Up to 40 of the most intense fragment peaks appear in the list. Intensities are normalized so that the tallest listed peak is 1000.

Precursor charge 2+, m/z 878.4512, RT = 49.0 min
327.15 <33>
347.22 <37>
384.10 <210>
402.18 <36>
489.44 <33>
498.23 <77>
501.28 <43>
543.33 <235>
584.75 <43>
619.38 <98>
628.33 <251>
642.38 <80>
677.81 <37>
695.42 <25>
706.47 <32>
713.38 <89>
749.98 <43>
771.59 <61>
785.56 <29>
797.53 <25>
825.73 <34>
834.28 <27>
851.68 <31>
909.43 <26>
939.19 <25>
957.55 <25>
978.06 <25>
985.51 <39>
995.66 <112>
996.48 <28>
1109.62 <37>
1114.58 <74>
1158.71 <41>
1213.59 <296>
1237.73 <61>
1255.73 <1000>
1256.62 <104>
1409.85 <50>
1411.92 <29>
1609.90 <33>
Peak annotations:
- 347.22: y3 +SLK
- 543.33: y5 +PV
- 642.38: y6 +V
- 771.59: y7 +E
- 995.66: y9 +HS
- 1158.71: y10 +Y
- 1255.73: y11 +P
- 628.33: y11^2+
- 1411.92: y13 +GV
- 706.47: y13^2+
- 749.98: y14^2+ +S
- 785.56: y15^2+ +A
- 402.18: b5
- 501.28: b6 +V
- 985.51: b10
- 1114.58: b11 +E
- 1213.59: b12 +V
- 1409.85: b14 +PV
- 1609.90: b16 +SL
- 489.44: y9-H2O^2+
- 1237.73: y11-H2O
- 619.38: y11-H2O^2+
- 327.15: b4-H2O
- 384.10: b5-H2O
- 957.55: a10
- 996.48: y9 M+1
- 1256.62: y11 M+1
Sequence: [+27.9949]-SAASGVPYHSEVPVSLK
Probability correct: 80%
Lower-ranked matches: S[+27.9949]AASGVPYHSEVPVSLK (prob. 10%)
Protein: Spectrin beta chain (Sptbn1, A6JQC5)
Precursor neutral mass: 1754.888 Da

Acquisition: The sample material stems from Rattus norvegicus. The sample: material: brain membranes; extract: affinity purified protein complexes, in-gel tryptic digest. The digestion used trypsin. Analysis was carried out on LTQ Orbitrap Elite. Low-resolution MS/MS; allow 0.5 m/z on fragment masses.